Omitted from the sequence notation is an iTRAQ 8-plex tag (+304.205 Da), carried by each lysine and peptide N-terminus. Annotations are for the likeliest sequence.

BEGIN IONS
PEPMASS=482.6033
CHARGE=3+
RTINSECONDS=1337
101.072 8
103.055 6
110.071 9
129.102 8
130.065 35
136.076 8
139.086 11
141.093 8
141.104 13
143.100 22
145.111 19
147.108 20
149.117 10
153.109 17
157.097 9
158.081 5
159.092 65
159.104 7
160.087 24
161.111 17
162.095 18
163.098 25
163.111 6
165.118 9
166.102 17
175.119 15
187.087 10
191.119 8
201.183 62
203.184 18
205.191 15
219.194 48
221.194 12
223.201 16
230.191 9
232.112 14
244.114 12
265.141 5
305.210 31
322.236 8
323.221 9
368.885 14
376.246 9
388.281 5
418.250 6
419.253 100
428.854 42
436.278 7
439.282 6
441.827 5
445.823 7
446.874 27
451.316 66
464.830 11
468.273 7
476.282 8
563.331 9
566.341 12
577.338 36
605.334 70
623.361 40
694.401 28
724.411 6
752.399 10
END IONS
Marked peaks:
m/z 451.316: y1
m/z 566.341: y2
m/z 623.361: y3
m/z 694.401: y4
m/z 419.253: b1
m/z 605.334: b2
m/z 752.399: b3
m/z 577.338: a2
m/z 724.411: a3
m/z 159.092: imm W
m/z 305.210: intact tag
ID: NWFAGDK, probability 99%
Theoretical neutral mass: 1444.7924 Da
Mass error: -3.0 ppm
Share of listed intensity explained: 38%
Bonds covered: 6 of 6
Source protein: glutathione transferase (A0A3Q1EE70)
Residues: 272-278
Taxon: Acanthochromis polyacanthus

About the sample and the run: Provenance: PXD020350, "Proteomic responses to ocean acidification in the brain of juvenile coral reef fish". The sample material stems from Acanthochromis polyacanthus. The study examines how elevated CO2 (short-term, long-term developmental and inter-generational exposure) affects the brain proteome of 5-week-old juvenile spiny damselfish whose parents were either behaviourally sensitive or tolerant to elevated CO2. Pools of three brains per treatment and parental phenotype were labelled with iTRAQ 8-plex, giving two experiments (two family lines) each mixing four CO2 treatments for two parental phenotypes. Sample conditions: material: whole brain; time: juvenile, 5 weeks old; extract: protein, tryptic peptides, SCX fractionated; mixed channels: control and elevated CO2 (short-term, long-term, inter-generational) for sensitive and tolerant parental phenotypes. Digestion: trypsin. The instrument was Q Exactive HF.